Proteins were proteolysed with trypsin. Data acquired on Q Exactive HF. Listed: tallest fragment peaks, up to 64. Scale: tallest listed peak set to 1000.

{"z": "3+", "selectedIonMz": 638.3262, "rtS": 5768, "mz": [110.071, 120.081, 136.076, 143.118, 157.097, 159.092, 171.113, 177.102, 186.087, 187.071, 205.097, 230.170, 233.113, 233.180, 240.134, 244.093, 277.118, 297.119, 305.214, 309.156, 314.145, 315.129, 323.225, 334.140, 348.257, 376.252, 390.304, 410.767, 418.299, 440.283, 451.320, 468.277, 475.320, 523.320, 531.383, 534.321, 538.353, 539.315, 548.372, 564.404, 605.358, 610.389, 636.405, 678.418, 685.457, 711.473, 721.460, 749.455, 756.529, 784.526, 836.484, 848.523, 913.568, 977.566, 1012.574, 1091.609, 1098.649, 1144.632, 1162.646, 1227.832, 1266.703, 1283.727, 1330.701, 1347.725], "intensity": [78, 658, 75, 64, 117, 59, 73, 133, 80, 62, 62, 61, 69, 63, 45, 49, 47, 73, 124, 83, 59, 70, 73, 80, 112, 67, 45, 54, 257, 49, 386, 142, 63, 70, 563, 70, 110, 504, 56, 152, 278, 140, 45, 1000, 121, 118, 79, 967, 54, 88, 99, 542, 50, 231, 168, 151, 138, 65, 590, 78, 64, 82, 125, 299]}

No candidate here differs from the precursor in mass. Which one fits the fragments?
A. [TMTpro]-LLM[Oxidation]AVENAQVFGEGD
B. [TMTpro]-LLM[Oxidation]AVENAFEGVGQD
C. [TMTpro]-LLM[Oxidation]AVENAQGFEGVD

[TMTpro]-LLM[Oxidation]AVENAQGFEGVD, candidate C. Matched b and y fragment ions: 8 for A, 8 for B and 10 for C.

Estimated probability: 99%
Fragment matches:
| m/z | ion |
|---|---|
| 120.081 | Imm-F |
| 143.118 | int AV-CO |
| 157.097 | int GV |
| 171.113 | int AV |
| 177.102 | int GF-CO |
| 186.087 | int NA |
| 187.071 | int EG |
| 205.097 | int GF |
| 233.113 | y2 |
| 244.093 | int EN |
| 277.118 | int FE |
| 297.119 | int ENA-H2O |
| 305.214 | tag ion |
| 314.145 | int NAQ |
| 315.129 | int ENA |
| 334.140 | int GFE |
| 390.304 | a1 |
| 418.299 | b1 |
| 531.383 | b2 |
| 678.418 | b3 |
| 685.457 | b4-CH4SO |
| 721.460 | a4 |
| 749.455 | b4 |
| 784.526 | b5-CH4SO |
| 848.523 | b5 |
| 913.568 | b6-CH4SO |
| 977.566 | b6 |
| 1091.609 | b7 |
| 1098.649 | b8-CH4SO |
| 1144.632 | b8-H2O |
| 1162.646 | b8 |
| 1283.727 | b10-CH4SO |
| 1330.701 | b10-NH3 |
| 1347.725 | b10 |